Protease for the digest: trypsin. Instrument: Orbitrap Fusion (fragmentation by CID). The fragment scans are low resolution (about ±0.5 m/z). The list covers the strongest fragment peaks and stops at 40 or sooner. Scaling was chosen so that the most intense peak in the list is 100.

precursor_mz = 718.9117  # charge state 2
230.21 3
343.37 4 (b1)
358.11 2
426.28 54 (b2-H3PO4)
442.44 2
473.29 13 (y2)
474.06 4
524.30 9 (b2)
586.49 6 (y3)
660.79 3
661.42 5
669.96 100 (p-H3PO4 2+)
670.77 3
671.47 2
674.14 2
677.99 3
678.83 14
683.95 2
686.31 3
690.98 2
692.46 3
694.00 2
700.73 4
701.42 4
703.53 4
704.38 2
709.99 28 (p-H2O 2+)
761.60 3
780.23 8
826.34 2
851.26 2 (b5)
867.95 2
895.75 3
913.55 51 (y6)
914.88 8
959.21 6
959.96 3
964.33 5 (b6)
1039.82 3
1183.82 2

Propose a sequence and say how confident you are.
[TMT6plex]-IT[Phospho]PTELPK[TMT6plex] [95%]

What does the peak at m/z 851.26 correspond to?
The m/z 851.26 peak is b5, meaning the first 5 residues (ITPTE), charge 1+.

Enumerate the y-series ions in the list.
y2, y3 and y6.